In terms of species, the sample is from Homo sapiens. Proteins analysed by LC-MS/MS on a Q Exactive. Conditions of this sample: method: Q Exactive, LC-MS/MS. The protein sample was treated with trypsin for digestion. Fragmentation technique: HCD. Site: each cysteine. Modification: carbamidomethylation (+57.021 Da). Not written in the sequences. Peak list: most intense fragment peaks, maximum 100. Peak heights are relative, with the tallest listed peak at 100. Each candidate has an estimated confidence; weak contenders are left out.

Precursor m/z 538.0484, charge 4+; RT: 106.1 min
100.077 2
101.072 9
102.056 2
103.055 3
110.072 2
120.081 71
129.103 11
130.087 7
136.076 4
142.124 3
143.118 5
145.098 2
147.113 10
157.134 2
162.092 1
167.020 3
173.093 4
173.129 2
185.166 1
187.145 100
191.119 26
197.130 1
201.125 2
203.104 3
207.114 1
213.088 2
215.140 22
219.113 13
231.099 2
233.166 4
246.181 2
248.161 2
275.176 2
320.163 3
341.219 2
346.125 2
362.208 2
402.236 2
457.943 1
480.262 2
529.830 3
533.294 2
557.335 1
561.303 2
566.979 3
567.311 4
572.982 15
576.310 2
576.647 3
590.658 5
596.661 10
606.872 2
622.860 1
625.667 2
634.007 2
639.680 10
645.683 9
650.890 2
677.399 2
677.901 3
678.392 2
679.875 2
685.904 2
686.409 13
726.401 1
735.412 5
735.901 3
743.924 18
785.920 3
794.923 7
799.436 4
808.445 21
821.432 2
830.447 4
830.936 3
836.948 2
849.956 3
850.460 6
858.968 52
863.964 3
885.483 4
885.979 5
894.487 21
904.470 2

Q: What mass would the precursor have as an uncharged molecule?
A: Result 2148.164 Da; calc: (m/z − 1.00728) × 4.

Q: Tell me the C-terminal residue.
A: Residue: lysine (K).

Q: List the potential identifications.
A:
1. TLFATEDALEVRRQSLATK | almost certain, 99%

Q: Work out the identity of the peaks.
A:
101.072	Imm-Q
102.056	Imm-E
120.081	Imm-F
129.103	y1-H2O+
130.087	y1-NH3+
145.098	internal AT-CO
147.113	y1+
173.093	internal AT
173.129	internal SL-CO
187.145	a2+
191.119	internal FA-CO
197.130	b2-H2O+
201.125	internal SL
203.104	internal TE-CO
213.088	internal TE-H2O
215.140	b2+
219.113	internal FA
231.099	internal TE
248.161	y2+
320.163	internal FAT
346.125	internal TED
362.208	b3+
457.943	y12+++
529.830	y9++
572.982	y15+++
596.661	y16+++
645.683	y17+++
650.890	y11++
677.399	y12-H2O++
677.901	y12-NH3++
686.409	y12++
735.412	y13-NH3++
743.924	y13++
799.436	y14-H2O++
808.445	y14++
849.956	y15-H2O++
850.460	y15-NH3++
858.968	y15++
885.483	y16-H2O++
885.979	y16-NH3++
894.487	y16++

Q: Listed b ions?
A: b2 and b3.